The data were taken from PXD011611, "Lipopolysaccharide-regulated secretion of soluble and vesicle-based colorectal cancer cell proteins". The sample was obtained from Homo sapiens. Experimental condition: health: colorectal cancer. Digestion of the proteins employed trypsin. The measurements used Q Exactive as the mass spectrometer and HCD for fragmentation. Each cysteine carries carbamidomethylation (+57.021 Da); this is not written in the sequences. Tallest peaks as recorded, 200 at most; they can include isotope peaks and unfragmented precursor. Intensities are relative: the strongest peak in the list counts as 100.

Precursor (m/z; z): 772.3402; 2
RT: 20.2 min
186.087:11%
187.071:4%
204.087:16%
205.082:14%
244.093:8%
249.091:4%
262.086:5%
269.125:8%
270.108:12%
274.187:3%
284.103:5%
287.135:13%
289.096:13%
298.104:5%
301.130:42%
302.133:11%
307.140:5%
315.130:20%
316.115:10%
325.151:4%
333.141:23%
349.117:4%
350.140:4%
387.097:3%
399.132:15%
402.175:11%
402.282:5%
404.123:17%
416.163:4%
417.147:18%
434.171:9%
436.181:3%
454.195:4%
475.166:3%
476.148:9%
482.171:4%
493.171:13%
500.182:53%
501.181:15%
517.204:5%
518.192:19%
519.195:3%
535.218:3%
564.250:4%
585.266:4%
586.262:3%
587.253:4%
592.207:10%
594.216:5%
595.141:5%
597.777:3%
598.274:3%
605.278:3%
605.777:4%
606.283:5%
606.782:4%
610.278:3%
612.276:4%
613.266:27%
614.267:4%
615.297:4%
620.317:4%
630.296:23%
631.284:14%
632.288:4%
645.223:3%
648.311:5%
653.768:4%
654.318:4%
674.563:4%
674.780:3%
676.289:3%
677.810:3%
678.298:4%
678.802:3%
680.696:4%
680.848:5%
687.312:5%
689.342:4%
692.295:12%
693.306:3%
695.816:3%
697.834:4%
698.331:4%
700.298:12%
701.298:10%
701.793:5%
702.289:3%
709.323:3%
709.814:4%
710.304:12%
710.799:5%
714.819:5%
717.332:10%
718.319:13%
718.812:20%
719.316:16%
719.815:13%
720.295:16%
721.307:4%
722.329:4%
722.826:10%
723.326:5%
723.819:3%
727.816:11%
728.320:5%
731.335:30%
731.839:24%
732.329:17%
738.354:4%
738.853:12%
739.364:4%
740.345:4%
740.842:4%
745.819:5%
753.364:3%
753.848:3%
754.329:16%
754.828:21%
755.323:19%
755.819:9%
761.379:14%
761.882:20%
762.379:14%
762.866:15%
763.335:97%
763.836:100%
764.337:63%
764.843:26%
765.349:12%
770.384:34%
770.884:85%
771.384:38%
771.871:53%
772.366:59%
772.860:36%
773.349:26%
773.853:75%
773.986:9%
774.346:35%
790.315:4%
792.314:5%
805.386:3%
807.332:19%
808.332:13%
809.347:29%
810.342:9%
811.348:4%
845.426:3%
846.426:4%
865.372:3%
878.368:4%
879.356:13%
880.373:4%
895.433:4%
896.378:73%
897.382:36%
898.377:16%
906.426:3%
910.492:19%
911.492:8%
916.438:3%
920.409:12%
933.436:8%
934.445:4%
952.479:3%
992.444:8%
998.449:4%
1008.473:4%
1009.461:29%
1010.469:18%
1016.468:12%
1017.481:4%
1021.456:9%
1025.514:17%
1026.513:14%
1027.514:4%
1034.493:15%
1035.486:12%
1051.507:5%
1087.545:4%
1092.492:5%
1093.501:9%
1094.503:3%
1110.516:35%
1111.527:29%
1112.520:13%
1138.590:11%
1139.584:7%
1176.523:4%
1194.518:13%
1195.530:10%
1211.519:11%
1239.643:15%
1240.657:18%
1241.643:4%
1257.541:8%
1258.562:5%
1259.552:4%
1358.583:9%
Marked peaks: 763.836 parent-NH3++, 763.335 parent-H2O++, 896.378 y(8)+, 764.337 parent-NH3++ isotope, 897.382 y(8)+ isotope, 1110.516 y(10)+, 809.347 y(7)+, 1009.461 y(9)+, 1111.527 y(10)+ isotope, 764.843 parent-NH3++ 2nd isotope, 333.141 y(3)+, 630.296 b(6)-H2O+, 315.130 y(3)-H2O+, 718.812 b(13)-H2O++, 518.192 b(5)-NH3+, 417.147 b(4)-NH3+, 1010.469 y(9)+ isotope, 404.123 int. CQD, 719.316 b(13)-H2O++ isotope, 1034.493 b(10)-NH3+, 631.284 b(6)-NH3+, 205.082 y(2)+, 289.096 int. CQ, 719.815 b(13)-H2O++ 2nd isotope, 493.171 y(4)+, 1194.518 b(11)-NH3+, 287.135 b(3)+, 879.356 y(8)-NH3+, 765.349 parent-NH3++ 3rd isotope, 270.108 b(3)-NH3+, 186.087 b(2)+, 727.816 b(13)++, 1195.530 b(11)-NH3+ isotope, 316.115 y(3)-NH3+, 717.332 b(7)-H2O+, 434.171 b(4)+, 476.148 y(4)-NH3+, 1358.583 y(12)+, 992.444 y(9)-NH3+, 244.093 int. QD, 269.125 b(3)-H2O+, 1257.541 y(11)+, 933.436 b(9)-NH3+, 594.216 y(5)+, 1051.507 b(10)+, 648.311 b(6)+, 262.086 int. TC, 728.320 b(13)++ isotope, 792.314 y(7)-NH3+, 1092.492 y(10)-H2O+, 517.204 b(5)-H2O+, 249.091 int. TM[Oxidation], 416.163 b(4)-H2O+, 878.368 y(8)-H2O+, 349.117 int. STC, 740.842 parent-CH4SO++ isotope, 632.288 b(6)-NH3+ isotope, 934.445 b(9)-NH3+ isotope, 350.140 int. TM[Oxidation]T, 740.345 parent-CH4SO++, 187.071 y(2)-H2O+, 535.218 b(5)+, 845.426 b(8)-H2O+, 475.166 y(4)-H2O+, 519.195 b(5)-NH3+ isotope
Top hit: QGTM[Oxidation]TLSKSTCQDA
Confidence: secure, 99%
Not ruled out: none found
Mods: oxidation on M4; Mass error: +0.3 ppm; Explained intensity: 41%; Bond coverage: 11 of 13; Taxon: Homo sapiens; Order not shown by the fragments: Q1-G2, K8-S9